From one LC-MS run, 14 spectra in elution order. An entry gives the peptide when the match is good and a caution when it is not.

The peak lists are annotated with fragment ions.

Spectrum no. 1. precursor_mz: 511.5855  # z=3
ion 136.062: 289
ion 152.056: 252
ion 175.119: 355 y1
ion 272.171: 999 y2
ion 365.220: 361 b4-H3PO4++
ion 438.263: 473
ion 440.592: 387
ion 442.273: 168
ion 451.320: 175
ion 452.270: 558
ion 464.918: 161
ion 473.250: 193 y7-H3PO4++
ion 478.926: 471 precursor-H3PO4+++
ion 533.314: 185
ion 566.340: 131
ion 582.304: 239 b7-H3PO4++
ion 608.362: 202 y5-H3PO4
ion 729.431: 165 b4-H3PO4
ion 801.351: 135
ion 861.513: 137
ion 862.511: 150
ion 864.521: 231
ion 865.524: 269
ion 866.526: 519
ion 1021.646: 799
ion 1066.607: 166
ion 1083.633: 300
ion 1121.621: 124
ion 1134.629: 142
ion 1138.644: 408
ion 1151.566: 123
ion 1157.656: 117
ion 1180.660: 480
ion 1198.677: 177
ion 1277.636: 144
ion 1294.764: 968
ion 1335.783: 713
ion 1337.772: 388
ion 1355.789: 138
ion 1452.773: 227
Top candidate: (+304.21)-NART(+79.97)PRT(+79.97)PR
Confidence in the match: probable

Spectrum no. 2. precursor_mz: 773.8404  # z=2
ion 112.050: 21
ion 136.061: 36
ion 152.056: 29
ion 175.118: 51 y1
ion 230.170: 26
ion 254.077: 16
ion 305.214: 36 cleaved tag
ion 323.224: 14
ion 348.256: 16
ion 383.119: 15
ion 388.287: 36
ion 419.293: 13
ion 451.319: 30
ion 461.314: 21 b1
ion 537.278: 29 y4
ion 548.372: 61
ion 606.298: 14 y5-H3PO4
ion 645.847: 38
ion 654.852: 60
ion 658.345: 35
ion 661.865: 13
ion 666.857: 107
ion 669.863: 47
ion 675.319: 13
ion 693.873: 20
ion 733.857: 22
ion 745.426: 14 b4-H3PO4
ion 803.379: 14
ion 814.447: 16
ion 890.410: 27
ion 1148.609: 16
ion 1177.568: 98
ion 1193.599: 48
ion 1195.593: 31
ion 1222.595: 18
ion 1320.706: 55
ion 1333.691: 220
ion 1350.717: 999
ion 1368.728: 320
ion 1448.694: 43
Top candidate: (+304.21)-RS(+79.97)QSS(+79.97)SQFR
Confidence in the match: uncertain
Other possibilities: (+304.21)-RSQS(+79.97)S(+79.97)SQFR (outside chance)

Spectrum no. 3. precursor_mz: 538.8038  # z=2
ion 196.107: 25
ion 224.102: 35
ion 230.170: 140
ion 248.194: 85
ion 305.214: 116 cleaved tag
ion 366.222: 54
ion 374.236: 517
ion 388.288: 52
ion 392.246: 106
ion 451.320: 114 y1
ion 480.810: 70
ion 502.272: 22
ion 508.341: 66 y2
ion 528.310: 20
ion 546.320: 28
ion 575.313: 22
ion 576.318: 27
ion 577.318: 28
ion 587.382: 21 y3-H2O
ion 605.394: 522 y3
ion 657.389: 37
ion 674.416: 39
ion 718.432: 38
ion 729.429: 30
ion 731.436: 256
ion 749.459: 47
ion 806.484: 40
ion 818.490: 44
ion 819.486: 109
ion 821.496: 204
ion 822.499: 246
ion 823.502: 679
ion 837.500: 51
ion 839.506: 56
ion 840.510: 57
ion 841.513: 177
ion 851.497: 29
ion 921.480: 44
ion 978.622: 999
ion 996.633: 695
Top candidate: (+42.01)-SRADPGK(+304.21)
Confidence in the match: uncertain

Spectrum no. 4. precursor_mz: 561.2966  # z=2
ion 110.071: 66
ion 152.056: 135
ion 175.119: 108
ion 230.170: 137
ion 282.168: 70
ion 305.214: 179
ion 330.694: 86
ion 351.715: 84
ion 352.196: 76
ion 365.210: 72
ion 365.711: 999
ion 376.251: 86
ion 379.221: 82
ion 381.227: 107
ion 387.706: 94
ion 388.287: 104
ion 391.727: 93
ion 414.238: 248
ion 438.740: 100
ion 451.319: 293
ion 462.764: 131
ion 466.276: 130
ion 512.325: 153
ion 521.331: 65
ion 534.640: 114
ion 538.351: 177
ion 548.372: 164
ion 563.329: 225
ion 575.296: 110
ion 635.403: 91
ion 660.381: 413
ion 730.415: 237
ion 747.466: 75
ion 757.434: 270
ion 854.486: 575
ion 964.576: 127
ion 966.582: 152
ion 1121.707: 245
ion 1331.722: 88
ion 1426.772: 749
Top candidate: unidentified

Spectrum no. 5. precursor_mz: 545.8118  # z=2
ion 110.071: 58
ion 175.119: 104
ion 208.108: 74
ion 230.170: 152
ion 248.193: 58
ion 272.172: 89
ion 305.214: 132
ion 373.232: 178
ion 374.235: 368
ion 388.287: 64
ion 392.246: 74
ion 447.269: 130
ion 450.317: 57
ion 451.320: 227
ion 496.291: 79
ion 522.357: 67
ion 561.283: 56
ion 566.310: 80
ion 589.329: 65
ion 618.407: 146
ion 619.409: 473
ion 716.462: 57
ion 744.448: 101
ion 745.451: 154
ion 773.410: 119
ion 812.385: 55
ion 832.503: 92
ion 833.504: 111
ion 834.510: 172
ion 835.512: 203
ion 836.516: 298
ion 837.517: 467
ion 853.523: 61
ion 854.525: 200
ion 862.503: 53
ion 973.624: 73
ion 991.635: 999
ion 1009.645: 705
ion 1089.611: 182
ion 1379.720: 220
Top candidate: no confident match

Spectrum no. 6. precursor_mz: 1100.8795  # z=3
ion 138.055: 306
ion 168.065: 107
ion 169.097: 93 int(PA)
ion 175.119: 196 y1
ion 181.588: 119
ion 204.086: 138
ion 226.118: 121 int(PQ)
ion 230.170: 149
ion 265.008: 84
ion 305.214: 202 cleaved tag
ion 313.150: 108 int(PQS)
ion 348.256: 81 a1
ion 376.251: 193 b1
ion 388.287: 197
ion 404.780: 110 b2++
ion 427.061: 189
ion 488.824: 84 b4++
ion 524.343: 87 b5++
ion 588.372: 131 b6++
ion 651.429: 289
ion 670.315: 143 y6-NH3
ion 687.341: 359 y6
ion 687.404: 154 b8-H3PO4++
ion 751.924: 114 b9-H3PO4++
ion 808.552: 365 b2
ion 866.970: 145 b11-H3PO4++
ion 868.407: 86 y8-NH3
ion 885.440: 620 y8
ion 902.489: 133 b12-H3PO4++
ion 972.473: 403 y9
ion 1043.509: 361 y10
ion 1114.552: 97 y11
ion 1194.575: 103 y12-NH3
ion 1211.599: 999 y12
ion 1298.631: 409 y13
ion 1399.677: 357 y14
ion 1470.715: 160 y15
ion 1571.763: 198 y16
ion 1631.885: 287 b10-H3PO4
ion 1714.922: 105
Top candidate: (+304.21)-AK(+304.21)PAAQS(+79.97)EEETATSPAASPTPQSAER
Confidence in the match: secure

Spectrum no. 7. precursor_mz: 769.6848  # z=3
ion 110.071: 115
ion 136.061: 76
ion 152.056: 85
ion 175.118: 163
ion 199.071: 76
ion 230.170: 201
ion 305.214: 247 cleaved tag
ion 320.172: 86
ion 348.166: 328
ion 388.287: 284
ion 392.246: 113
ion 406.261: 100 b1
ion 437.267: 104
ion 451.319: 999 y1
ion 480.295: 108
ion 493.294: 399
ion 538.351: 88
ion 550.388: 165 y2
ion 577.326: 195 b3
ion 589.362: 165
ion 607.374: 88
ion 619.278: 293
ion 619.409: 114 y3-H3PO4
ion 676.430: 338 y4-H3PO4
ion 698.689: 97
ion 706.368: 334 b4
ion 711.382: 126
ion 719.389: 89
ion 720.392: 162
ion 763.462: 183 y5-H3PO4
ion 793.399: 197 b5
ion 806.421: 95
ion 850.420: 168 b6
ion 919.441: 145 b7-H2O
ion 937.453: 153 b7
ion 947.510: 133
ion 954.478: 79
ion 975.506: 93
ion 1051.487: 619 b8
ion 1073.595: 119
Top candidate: (+304.21)-TGNESGSNLS(+79.97)DSGS(+79.97)VK(+304.21)
Confidence in the match: probable

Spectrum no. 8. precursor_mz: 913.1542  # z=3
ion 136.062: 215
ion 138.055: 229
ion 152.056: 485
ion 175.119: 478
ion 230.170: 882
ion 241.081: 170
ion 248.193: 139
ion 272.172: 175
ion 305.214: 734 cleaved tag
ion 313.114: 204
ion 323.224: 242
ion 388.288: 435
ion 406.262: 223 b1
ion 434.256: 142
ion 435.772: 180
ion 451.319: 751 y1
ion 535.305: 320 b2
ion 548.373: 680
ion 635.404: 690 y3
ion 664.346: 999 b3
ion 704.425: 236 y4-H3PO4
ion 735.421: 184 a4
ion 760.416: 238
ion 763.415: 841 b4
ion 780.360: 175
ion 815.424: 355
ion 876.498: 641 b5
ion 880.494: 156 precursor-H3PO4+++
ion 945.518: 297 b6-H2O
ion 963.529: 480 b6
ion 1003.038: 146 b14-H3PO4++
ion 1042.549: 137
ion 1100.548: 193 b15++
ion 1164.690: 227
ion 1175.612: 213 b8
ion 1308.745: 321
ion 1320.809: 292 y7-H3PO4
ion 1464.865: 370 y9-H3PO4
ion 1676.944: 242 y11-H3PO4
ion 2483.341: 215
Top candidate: (+304.21)-TEEVLSPDGSPSK(+304.21)S(+79.97)PSK(+304.21)
Confidence in the match: probable

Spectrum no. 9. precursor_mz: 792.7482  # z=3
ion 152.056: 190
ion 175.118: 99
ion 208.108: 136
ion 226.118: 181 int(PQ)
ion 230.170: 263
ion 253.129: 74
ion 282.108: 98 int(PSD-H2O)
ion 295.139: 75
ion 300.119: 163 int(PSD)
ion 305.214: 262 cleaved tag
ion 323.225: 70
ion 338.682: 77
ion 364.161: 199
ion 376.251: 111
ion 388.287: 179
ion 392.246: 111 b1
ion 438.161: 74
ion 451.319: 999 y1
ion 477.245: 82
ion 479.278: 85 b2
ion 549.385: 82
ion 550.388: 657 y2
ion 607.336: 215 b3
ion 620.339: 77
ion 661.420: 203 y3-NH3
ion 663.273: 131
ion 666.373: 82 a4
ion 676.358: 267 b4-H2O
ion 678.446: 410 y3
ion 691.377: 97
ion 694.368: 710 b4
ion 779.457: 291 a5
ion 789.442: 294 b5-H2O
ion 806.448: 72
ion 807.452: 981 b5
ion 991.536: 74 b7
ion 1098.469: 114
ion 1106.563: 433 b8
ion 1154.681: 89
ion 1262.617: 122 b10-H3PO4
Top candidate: (+304.21)-SSQSLPSDSS(+79.97)PQLQVK(+304.21)
Confidence in the match: probable
Other possibilities: (+304.21)-SSQSLPSDS(+79.97)SPQLQVK(+304.21) (outside chance)

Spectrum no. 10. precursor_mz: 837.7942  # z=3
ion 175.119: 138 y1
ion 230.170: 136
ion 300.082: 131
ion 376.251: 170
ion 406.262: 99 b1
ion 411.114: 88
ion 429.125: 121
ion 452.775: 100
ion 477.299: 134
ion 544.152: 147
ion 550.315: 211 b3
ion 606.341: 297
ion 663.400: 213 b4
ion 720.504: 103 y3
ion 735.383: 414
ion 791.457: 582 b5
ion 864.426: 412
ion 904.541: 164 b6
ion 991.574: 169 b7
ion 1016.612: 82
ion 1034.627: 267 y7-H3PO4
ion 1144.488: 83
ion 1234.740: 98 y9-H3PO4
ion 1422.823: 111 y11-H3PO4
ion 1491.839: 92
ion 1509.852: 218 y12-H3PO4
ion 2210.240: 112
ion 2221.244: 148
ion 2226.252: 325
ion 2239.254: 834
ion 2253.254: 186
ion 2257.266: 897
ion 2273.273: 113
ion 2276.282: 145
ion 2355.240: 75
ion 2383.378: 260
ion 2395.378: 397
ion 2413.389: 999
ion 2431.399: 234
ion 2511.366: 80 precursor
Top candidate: (+304.21)-TGSLQLSSTSIGTSS(+79.97)LK(+304.21)R
Confidence in the match: uncertain
Other possibilities: (+304.21)-TGSLQLSSTSIGTS(+79.97)SLK(+304.21)R (outside chance); (+304.21)-TGSLQLSSTSIGT(+79.97)SSLK(+304.21)R (outside chance)

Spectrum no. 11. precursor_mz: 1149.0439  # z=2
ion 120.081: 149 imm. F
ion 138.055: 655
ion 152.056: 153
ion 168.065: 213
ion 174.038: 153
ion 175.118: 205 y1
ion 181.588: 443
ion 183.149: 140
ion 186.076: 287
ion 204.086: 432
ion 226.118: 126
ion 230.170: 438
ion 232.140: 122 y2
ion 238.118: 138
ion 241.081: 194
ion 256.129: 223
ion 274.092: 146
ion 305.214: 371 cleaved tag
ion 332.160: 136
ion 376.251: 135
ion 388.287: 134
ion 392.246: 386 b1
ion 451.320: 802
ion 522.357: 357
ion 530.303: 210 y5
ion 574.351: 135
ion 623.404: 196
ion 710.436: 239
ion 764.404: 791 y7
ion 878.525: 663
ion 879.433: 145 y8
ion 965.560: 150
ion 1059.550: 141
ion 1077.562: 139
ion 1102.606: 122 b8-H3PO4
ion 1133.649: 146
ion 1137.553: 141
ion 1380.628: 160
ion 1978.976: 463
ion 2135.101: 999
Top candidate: (+304.21)-SVS(+79.97)ENSLVAM(+15.99)DFSGQIGR
Confidence in the match: favoured
Other possibilities: (+304.21)-SVSENS(+79.97)LVAM(+15.99)DFSGQIGR (outside chance)

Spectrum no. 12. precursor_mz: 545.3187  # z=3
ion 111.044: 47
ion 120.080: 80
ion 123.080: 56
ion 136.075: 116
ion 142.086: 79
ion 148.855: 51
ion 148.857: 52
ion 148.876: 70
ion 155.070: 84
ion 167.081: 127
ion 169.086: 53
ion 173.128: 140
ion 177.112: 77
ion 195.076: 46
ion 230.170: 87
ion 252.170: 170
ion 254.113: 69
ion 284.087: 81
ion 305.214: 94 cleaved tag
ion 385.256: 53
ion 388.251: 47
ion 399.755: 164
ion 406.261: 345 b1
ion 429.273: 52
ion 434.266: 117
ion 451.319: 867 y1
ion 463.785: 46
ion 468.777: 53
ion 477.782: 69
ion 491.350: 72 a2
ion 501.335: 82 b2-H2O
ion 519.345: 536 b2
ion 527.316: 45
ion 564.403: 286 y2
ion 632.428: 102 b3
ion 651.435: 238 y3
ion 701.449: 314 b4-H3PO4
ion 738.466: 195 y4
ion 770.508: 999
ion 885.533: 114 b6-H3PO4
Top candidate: (+304.21)-TLLS(+79.97)PSSIK(+304.21)
Confidence in the match: secure

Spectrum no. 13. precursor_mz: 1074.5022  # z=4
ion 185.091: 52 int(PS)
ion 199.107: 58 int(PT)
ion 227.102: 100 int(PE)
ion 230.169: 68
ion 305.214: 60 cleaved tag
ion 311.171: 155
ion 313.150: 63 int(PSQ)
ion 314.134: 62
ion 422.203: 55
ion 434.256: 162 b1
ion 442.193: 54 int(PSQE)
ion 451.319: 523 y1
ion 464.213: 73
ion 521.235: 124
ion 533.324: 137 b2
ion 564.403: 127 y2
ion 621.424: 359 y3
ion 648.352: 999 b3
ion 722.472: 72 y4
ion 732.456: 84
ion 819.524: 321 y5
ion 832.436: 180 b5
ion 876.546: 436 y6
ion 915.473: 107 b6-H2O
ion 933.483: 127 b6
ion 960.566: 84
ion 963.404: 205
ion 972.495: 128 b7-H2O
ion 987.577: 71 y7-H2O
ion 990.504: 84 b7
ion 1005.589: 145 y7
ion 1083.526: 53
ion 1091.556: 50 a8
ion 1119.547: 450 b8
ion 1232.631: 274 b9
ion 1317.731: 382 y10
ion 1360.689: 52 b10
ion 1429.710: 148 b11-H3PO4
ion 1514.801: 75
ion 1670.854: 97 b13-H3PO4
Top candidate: (+304.21)-EVDPSTGELQS(+79.97)LQMPES(+79.97)EGPSSLDPSQEGPTGLK(+304.21)
Confidence in the match: outside chance
Other possibilities: (+304.21)-EVDPSTGELQS(+79.97)LQMPESEGPS(+79.97)SLDPSQEGPTGLK(+304.21) (outside chance); (+304.21)-EVDPSTGELQS(+79.97)LQMPESEGPSS(+79.97)LDPSQEGPTGLK(+304.21) (outside chance); (+304.21)-EVDPSTGELQSLQMPES(+79.97)EGPS(+79.97)SLDPSQEGPTGLK(+304.21) (outside chance)

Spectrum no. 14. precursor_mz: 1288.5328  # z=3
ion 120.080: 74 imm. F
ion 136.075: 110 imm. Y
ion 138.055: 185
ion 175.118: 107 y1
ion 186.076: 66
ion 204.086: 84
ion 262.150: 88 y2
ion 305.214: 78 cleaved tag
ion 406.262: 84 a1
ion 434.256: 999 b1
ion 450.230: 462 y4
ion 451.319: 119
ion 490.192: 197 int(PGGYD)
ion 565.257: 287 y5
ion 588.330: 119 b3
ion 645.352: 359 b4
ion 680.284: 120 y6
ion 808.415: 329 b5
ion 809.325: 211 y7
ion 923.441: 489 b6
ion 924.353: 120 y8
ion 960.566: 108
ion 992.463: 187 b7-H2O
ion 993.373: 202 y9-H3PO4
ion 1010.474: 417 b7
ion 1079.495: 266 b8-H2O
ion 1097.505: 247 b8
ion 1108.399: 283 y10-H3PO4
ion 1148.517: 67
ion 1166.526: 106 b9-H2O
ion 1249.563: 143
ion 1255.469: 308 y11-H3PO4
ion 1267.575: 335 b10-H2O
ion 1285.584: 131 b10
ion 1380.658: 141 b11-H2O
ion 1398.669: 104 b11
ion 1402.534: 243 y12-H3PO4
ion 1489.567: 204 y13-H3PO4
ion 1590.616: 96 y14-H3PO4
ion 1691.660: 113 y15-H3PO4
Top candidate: (+304.21)-EPGGYDSSSTLMSSELETTSFFDS(+79.97)DEDDSTSR
Confidence in the match: secure

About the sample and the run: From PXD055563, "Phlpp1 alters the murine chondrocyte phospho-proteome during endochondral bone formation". The sample originates from Mus musculus. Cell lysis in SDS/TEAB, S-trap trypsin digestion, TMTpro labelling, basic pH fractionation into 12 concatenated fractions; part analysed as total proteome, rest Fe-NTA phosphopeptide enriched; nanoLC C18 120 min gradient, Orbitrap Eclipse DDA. Conditions of this sample: material: chondrocytes; extract: phosphopeptide enriched (Fe-NTA); fraction: 08. Proteins were proteolysed with trypsin.